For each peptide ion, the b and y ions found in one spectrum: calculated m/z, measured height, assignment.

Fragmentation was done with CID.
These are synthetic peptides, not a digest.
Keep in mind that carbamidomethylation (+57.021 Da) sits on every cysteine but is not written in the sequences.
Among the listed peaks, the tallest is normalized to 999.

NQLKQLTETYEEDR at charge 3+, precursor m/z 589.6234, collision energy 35
175.119 = 11 y1;
210.098 = 4 y3^2;
242.648 = 14 b4^2;
243.109 = 210 b2;
290.146 = 87 y2;
356.151 = 211 y5^2;
356.193 = 211 b3;
363.219 = 27 b6^2;
406.675 = 198 y6^2;
413.743 = 183 b7^2;
419.188 = 234 y3;
471.196 = 108 y7^2;
478.264 = 263 b8^2;
484.288 = 61 b4;
521.720 = 117 y8^2;
528.788 = 549 b9^2;
548.231 = 808 y4;
578.262 = 999 y9^2;
610.320 = 164 b10^2;
612.346 = 49 b5;
642.291 = 31 y10^2;
674.841 = 262 b11^2;
706.339 = 219 y11^2;
711.294 = 553 y5;
725.430 = 111 b6;
739.362 = 47 b12^2;
762.881 = 881 y12^2;
796.876 = 63 b13^2;
812.342 = 346 y6;
826.478 = 128 b7;
941.385 = 182 y7;
955.521 = 108 b8;
1042.432 = 26 y8;
1056.568 = 55 b9;
1219.632 = 7 b10;
1283.575 = 3 y10

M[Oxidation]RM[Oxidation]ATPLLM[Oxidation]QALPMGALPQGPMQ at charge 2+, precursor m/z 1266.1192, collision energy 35
375.170 = 16 y3;
432.191 = 73 y4;
451.179 = 7 b3;
522.216 = 11 b4;
560.250 = 39 y5;
623.264 = 64 b5;
657.302 = 728 y6;
703.354 = 5 b12^2;
720.317 = 3 b6;
751.880 = 6 b13^2;
770.387 = 116 y7;
817.400 = 13 b14^2;
833.401 = 33 b7;
841.424 = 29 y8;
881.430 = 13 b16^2;
898.445 = 57 y9;
937.972 = 28 b17^2;
946.485 = 62 b8;
986.498 = 7 b18^2;
1029.486 = 29 y10;
1050.527 = 43 b19^2;
1079.038 = 79 b20^2;
1093.520 = 71 b9;
1126.538 = 999 y11;
1127.564 = 352 b21^2;
1193.085 = 214 b22^2;
1221.579 = 60 b10;
1239.622 = 126 y12;
1292.616 = 58 b11;
1310.660 = 49 y13;
1405.700 = 778 b12;
1438.718 = 42 y14;
1502.753 = 11 b13;
1585.754 = 44 y15;
1633.793 = 75 b14;
1690.815 = 24 b15;
1698.838 = 45 y16;
1761.852 = 92 b16;
1811.922 = 118 y17;
1874.936 = 627 b17;
1908.974 = 104 y18;
1971.989 = 16 b18

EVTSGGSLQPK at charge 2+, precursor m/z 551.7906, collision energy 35
229.118 = 112 b2;
244.166 = 999 y2;
315.184 = 4 y6^2;
330.166 = 53 b3;
372.224 = 251 y3;
387.211 = 54 y8^2;
417.198 = 59 b4;
437.735 = 792 y9^2;
474.219 = 43 b5;
485.308 = 143 y4;
487.269 = 118 y10^2;
531.241 = 60 b6;
572.340 = 143 y5;
618.273 = 24 b7;
629.362 = 286 y6;
686.383 = 526 y7;
731.357 = 68 b8;
773.415 = 348 y8;
859.416 = 443 b9;
874.463 = 509 y9;
956.468 = 65 b10;
973.531 = 16 y10

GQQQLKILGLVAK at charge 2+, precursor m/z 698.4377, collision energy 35
218.150 = 49 y2;
314.146 = 35 b3;
317.218 = 45 y3;
342.195 = 4 b6^2;
357.250 = 10 y7^2;
398.737 = 2 b7^2;
430.302 = 46 y4;
442.204 = 21 b4;
487.324 = 172 y5;
540.332 = 10 b10^2;
555.289 = 76 b5;
589.866 = 43 b11^2;
600.408 = 140 y6;
605.898 = 86 y11^2;
625.385 = 24 b12^2;
669.927 = 999 y12^2;
683.383 = 35 b6;
713.492 = 123 y7;
796.468 = 96 b7;
841.587 = 178 y8;
909.552 = 107 b8;
954.671 = 168 y9;
966.573 = 45 b9;
1079.657 = 97 b10;
1082.730 = 119 y10;
1178.726 = 131 b11;
1210.788 = 52 y11;
1249.763 = 99 b12

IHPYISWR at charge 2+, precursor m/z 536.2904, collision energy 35
175.119 = 1 y1;
251.150 = 358 b2;
256.137 = 1 b4^2;
348.203 = 3 b3;
361.198 = 2 y2;
411.219 = 13 y6^2;
448.230 = 5 y3;
479.748 = 44 y7^2;
511.266 = 3 b4;
561.314 = 7 y4;
624.350 = 6 b5;
711.382 = 1 b6;
724.378 = 9 y5;
821.430 = 999 y6;
897.462 = 2 b7;
958.489 = 1 y7

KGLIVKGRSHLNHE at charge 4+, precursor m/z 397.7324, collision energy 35
143.063 = 6 y2^2;
148.060 = 99 y1;
150.108 = 1 b3^2;
186.124 = 2 b2;
200.085 = 1 y3^2;
206.650 = 1 b4^2;
217.107 = 1 y5^3;
246.117 = 2 y6^3;
256.184 = 1 b5^2;
256.627 = 11 y4^2;
284.864 = 18 b8^3;
285.119 = 18 y2;
298.151 = 2 y7^3;
299.208 = 9 b3;
313.875 = 2 b9^3;
317.158 = 5 y8^3;
320.231 = 16 b6^2;
325.156 = 4 y5^2;
348.742 = 16 b7^2;
359.561 = 5 b10^3;
359.856 = 60 y9^3;
368.672 = 23 y6^2;
392.879 = 1 y10^3;
397.256 = 4 b11^3;
399.162 = 2 y3;
412.292 = 22 b4;
426.793 = 2 b8^2;
430.574 = 39 y11^3;
435.270 = 19 b12^3;
468.269 = 54 y12^3;
475.234 = 896 y8^2;
487.276 = 999 y13^3;
511.360 = 16 b5;
512.246 = 17 y4;
539.281 = 143 y9^2;
588.815 = 91 y10^2;
595.380 = 4 b11^2;
639.455 = 3 b6;
645.357 = 38 y11^2;
649.305 = 8 y5;
652.401 = 16 b12^2;
696.477 = 1 b7;
720.931 = 1 b13^2;
736.337 = 2 y6;
892.438 = 1 y7;
949.460 = 1 y8

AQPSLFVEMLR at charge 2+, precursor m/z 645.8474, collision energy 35
200.103 = 84 b2;
288.203 = 25 y2;
297.156 = 2 b3;
324.181 = 2 y5^2;
384.188 = 12 b4;
397.715 = 3 y6^2;
419.243 = 17 y3;
454.257 = 2 y7^2;
497.272 = 33 b5;
546.299 = 999 y9^2;
548.286 = 43 y4;
610.329 = 17 y10^2;
743.409 = 23 b7;
794.423 = 67 y6;
872.451 = 20 b8;
907.507 = 15 y7;
994.539 = 12 y8;
1003.492 = 15 b9;
1091.592 = 819 y9;
1116.576 = 27 b10

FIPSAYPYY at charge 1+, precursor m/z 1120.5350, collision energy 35
345.145 = 13 y2;
358.213 = 4 b3;
442.197 = 200 y3;
445.245 = 1 b4;
516.282 = 35 b5;
605.261 = 176 y4;
676.298 = 15 y5;
679.345 = 748 b6;
763.330 = 2 y6;
776.398 = 28 b7;
860.383 = 999 y7;
939.461 = 123 b8;
973.467 = 3 y8

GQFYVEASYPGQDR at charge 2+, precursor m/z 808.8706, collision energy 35
290.146 = 15 y2;
333.156 = 29 b3;
418.204 = 8 y3;
447.209 = 1 y8^2;
475.226 = 26 y4;
496.219 = 29 b4;
561.265 = 3 y10^2;
572.279 = 999 y5;
595.287 = 90 b5;
642.796 = 10 y11^2;
716.331 = 34 y12^2;
724.330 = 79 b6;
735.342 = 363 y6;
780.360 = 16 y13^2;
795.367 = 122 b7;
822.374 = 300 y7;
882.399 = 170 b8;
893.411 = 221 y8;
1022.454 = 301 y9;
1045.463 = 274 b9;
1121.522 = 125 y10;
1142.515 = 12 b10;
1199.537 = 5 b11;
1284.585 = 59 y11;
1327.595 = 19 b12;
1431.654 = 15 y12;
1442.622 = 12 b13

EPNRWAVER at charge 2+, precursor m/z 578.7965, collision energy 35
175.119 = 33 y1;
227.103 = 2 b2;
304.162 = 10 y2;
341.146 = 2 b3;
342.167 = 1 b5^2;
377.685 = 1 b6^2;
403.230 = 21 y3;
408.727 = 13 y6^2;
427.219 = 2 b7^2;
465.749 = 27 y7^2;
474.267 = 33 y4;
497.247 = 11 b4;
514.275 = 999 y8^2;
660.346 = 44 y5;
683.326 = 3 b5;
754.363 = 7 b6;
816.448 = 3 y6;
853.432 = 31 b7;
930.490 = 2 y7;
982.474 = 80 b8;
1027.543 = 1 y8